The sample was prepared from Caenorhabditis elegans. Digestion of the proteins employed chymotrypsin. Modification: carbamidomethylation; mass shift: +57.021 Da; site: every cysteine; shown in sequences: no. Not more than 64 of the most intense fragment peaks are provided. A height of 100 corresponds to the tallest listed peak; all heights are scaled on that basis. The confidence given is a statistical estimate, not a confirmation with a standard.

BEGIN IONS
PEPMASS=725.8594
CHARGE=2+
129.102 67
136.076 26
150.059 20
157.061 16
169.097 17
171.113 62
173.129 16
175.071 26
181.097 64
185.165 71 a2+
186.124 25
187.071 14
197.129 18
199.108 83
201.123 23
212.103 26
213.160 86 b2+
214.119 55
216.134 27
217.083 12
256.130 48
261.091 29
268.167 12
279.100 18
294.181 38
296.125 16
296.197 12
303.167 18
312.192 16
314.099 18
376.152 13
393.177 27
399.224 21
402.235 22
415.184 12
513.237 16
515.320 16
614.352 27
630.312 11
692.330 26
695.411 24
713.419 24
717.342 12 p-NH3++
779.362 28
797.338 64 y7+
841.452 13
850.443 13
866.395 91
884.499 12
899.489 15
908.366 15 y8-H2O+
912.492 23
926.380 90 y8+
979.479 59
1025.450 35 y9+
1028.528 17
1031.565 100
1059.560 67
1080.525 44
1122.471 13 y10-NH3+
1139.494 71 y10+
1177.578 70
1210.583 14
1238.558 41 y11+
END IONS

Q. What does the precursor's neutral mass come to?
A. 1449.704 Da = 2 × (m/z − 1.00728).

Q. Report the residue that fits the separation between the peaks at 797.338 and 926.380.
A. The observed gap, 129.042, agrees with the residue mass of glutamate (E), 129.043.

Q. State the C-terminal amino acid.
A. Residue: phenylalanine (F).

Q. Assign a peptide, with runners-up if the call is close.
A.
1. VLVNVEGNSRGCF - 99%
Likely co-fragmented peptide: SSVPTLSSKVGEEM, charge 2, m/z 725.86; its peaks: 150.059 = y1+ | 175.071 = b2+ | 279.100 = y2+ | 692.330 = y6+ | 779.362 = y7+ | 866.395 = y8+ | 979.479 = y9+ | 1080.525 = y10+ | 1177.578 = y11+